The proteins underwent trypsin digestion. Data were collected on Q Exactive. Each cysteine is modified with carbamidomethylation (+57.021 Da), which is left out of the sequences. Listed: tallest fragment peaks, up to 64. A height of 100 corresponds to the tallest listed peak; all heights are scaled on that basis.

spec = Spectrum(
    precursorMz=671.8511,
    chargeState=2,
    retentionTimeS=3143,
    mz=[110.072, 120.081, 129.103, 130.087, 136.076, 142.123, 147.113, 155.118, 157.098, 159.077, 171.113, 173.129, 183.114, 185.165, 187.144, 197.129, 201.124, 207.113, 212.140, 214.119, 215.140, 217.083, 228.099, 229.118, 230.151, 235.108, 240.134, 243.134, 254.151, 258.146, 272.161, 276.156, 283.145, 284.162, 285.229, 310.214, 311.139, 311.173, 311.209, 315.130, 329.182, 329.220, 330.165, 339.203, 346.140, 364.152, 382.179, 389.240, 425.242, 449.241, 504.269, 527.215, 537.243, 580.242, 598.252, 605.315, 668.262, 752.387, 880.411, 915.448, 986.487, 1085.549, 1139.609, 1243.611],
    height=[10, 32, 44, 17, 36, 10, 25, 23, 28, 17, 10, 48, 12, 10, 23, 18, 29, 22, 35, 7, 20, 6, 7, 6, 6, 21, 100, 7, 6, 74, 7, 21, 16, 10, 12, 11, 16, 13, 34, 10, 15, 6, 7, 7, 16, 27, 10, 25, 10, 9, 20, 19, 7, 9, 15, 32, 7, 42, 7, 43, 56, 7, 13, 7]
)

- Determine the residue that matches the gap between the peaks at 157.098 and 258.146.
  Measured gap 101.048 versus residue mass 101.048: a match to threonine (T).

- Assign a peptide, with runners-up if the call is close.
  VGTVAYFTDIEK
ID confidence: 99%

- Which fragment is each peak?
  - b3-H2O, 240.134
- b3, 258.146
- y8, 986.487
- internal-TV-CO, 173.129
- a2, 129.103
- y7, 915.448
- y6, 752.387
- immonium Y, 136.076
- y5, 605.315
- immonium F, 120.081
- internal-TV, 201.124
- b2, 157.098
- internal-FTD, 364.152
- y3, 389.240
- y1, 147.113
- internal-AY-CO, 207.113
- internal-AY, 235.108
- y2, 276.156
- y4, 504.269
- internal-IE-CO, 215.140
- internal-YFTD, 527.215
- internal-GT, 159.077
- y1-NH3, 130.087
- internal-YF-CO, 283.145
- internal-FTD-H2O, 346.140
- internal-YF, 311.139
- internal-GTVA, 329.182
- internal-TV-H2O, 183.114
- internal-AYF, 382.179
- internal-VA, 171.113
- y9, 1085.549
- internal-IE, 243.134
- b4-H2O, 339.203
- internal-TVA, 272.161
- internal-TDI, 330.165
- internal-TD, 217.083
- a3, 230.151
- internal-TVA-H2O, 254.151
- internal-DI, 229.118